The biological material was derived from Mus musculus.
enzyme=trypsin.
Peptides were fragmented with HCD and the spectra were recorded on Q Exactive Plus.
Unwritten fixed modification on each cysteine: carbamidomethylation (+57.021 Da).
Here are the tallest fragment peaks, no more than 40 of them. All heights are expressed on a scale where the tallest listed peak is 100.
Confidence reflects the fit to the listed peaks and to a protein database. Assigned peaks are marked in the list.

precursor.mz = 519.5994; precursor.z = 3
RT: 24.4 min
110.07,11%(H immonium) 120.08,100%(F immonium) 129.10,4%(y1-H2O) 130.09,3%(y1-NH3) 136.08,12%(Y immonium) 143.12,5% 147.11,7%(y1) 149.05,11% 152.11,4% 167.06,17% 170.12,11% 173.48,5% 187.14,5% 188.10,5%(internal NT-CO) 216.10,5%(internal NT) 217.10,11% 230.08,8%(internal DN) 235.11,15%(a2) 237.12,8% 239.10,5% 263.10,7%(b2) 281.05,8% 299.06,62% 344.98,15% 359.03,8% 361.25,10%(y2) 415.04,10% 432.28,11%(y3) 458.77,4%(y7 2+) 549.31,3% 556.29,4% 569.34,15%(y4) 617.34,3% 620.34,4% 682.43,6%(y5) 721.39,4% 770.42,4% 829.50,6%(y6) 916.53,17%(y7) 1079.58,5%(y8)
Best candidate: FDNTYSFIHAK[+86.0368]K (confidence 90%)
PTMs: hydroxyisobutyrylation on K11; Formula: C73H105N17O21; Monoisotopic mass: 1555.7671 Da; Intensity explained: 55%; Bonds covered: 9 of 11; Protein: SEC14-like protein 2 (Sec14l2, Q99J08); Position in protein: 365-376; Species: Mus musculus; Neutral mass: 1555.776 Da; Stretches of unproven order: F1-D2, N3-T4